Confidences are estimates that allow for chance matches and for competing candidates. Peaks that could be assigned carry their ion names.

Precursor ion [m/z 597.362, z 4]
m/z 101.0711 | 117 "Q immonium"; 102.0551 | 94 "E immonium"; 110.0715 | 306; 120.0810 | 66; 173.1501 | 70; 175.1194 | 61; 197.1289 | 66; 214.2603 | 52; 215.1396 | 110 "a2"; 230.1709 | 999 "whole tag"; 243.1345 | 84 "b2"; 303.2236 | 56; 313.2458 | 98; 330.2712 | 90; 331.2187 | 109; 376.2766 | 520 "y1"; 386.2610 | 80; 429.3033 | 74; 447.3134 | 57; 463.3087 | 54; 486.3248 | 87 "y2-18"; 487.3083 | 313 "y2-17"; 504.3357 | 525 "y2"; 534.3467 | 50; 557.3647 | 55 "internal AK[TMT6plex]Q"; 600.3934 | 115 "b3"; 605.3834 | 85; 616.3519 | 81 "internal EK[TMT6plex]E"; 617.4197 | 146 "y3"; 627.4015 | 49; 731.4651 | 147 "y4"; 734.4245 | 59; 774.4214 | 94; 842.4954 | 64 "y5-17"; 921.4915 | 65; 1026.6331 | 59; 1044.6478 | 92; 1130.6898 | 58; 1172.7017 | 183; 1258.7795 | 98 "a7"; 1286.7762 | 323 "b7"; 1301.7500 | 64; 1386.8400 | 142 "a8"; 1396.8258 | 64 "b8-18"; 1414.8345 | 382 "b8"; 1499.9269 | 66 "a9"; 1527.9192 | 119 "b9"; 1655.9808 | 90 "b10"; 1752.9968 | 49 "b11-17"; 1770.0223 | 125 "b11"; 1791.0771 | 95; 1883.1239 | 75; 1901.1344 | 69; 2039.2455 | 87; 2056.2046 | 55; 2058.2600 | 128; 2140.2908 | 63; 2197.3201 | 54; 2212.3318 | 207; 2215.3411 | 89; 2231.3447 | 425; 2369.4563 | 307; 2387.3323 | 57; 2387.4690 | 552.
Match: LEK[TMT6plex]EEAK[TMT6plex]QIQNLQK[TMT6plex]
Certainty: very high, 99%
PTMs: a TMT 6/10/11-plex tag on K3, a TMT 6/10/11-plex tag on K7 and a TMT 6/10/11-plex tag on K14
Theoretical neutral mass: 2385.4200 Da
Share of listed intensity explained: 53%
Bond coverage: 9 of 13
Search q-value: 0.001
Protein match: cAMP-dependent protein kinase type I-alpha regulatory subunit (PRKAR1A, P10644)
Location: 57-70
Protein's organism: Homo sapiens
Order not shown by the fragments: L1-E2, E4-K7

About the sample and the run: The analysed material came from Homo sapiens. The sample: strain: iPSC line with NKX2-1 GFP and SFTPC tdTomato reporters; material: iPSC-derived alveolar epithelial type 2 cells; genotype: doxycycline-inducible KRAS G12D in AAVS1; extract: whole proteome; tmt mix: doxycycline vs vehicle. enzyme=trypsin. Instrument: Q Exactive HF-X. Fragments with a clear isotope pattern were recalculated as singly charged ions.